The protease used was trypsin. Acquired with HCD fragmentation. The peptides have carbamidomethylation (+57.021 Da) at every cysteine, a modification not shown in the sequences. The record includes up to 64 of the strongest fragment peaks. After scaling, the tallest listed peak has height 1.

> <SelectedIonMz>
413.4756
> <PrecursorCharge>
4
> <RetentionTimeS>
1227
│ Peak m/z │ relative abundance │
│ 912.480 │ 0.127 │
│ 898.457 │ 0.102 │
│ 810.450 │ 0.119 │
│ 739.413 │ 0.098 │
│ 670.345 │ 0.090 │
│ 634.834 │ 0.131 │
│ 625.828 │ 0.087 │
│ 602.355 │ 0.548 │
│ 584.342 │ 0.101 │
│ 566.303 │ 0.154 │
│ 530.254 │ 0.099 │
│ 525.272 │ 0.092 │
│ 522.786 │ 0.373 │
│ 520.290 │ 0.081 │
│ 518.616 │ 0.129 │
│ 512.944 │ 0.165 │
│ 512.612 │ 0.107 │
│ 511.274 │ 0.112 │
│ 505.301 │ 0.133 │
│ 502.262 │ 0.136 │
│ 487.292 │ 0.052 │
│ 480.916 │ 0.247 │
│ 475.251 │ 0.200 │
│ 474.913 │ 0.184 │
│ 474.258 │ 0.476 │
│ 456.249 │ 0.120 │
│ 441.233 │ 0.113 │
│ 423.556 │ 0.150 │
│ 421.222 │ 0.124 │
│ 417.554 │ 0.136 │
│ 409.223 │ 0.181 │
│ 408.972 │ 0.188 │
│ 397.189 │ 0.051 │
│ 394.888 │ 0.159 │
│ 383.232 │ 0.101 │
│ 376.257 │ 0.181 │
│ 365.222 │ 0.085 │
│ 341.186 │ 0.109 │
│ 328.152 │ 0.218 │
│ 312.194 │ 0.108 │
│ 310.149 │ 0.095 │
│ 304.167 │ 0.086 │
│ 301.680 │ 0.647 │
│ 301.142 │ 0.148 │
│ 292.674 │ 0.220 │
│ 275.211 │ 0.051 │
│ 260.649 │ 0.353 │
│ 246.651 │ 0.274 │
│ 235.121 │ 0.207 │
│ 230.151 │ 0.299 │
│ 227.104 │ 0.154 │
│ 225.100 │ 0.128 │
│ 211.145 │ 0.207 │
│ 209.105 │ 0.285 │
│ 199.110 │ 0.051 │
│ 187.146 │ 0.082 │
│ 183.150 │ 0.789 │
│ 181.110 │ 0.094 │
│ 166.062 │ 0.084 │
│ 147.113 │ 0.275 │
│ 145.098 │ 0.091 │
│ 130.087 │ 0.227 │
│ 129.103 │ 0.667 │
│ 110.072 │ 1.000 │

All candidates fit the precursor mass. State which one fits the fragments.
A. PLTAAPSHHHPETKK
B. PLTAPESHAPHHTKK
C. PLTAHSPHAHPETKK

Candidate C.

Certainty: 99%
Matched peaks:
immonium H 110.072
y(1)-H2O 129.103
y(1)-NH3 130.087
y(1) 147.113
internal AH-CO 181.110
a(2) 183.150
internal PE-CO 199.110
internal AH 209.105
b(2) 211.145
internal HS 225.100
internal PE 227.104
internal TK 230.151
internal PH 235.121
b(5)²⁺ 260.649
y(2) 275.211
y(5)-H2O²⁺ 292.674
y(5)²⁺ 301.680
b(6)²⁺ 304.167
b(3) 312.194
internal PET 328.152
b(4)-H2O 365.222
y(3) 376.257
b(4) 383.232
prec-H2O⁴⁺ 408.972
prec-NH3⁴⁺ 409.223
b(8)²⁺ 421.222
y(11)³⁺ 423.556
internal PETK 456.249
y(8)²⁺ 474.258
y(13)³⁺ 480.916
y(4)-H2O 487.292
b(14)³⁺ 502.262
y(4) 505.301
y(14)³⁺ 518.616
b(5) 520.290
y(9)²⁺ 522.786
b(10)²⁺ 525.272
y(10)²⁺ 566.303
y(5)-H2O 584.342
y(5) 602.355
y(11)-H2O²⁺ 625.828
y(11)²⁺ 634.834
y(12)²⁺ 670.345
y(6) 739.413
y(7) 810.450
b(9) 912.480